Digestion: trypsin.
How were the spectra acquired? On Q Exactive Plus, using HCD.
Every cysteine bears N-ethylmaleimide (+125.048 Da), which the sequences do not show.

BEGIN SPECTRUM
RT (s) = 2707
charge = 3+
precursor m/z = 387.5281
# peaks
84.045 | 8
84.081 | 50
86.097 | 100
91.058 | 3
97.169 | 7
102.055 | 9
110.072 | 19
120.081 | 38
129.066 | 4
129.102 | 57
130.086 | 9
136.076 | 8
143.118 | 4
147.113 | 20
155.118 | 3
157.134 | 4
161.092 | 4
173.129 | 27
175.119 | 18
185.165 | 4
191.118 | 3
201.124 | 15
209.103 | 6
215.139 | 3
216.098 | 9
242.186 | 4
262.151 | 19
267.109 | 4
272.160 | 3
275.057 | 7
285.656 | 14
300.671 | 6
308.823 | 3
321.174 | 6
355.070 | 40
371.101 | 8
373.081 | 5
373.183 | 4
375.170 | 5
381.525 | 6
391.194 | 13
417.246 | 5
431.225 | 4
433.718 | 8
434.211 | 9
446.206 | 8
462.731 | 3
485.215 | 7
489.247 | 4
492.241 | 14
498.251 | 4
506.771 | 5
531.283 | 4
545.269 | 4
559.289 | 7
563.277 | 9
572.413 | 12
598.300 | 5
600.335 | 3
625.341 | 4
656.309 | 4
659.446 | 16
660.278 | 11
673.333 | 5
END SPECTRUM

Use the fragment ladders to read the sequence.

Given a precursor m/z of 387.5281 and a charge of 3+, the neutral mass equals 1159.562 Da.

y ions: C-terminus first, starting mass water plus a proton (19.018):
y1 175.119: +156.101 = R
y2 262.151: +87.032 = S
y3 391.194: +129.043 = E
y4 492.241: +101.047 = T
y5 563.277: +71.036 = A
Intact peptide (MH+) less the final y ion: 597.29 = an open gap

Take a proton (1.007) as the start and read the b series from the N-terminus:
b(n) 485.215: +484.208 = an open gap
b(n) 598.300: +113.085 = L/I

Reading, N- to C-terminus: <gap 484.208>LATESR (unresolved stretches are given as masses). Read L as L or I.

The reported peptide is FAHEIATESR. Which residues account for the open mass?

FAHE weighs 484.207, for the gap of 484.208.
Its calculated mass is 1159.562 Da, and the precursor gives 1159.562.

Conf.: 99%
Fragment assignments:
Imm-E-H2O: 84.045
Imm-L/I: 86.097
Imm-E: 102.055
Imm-H: 110.072
Imm-F: 120.081
y1+: 175.119
a2+: 191.118
y2+: 262.151
y3-H2O+: 373.183
precursor-H2O+++: 381.525
y3+: 391.194
y8-H2O++: 462.731
b4+: 485.215
y4+: 492.241
y9-H2O++: 498.251
y5-H2O+: 545.269
y5+: 563.277
b5+: 598.300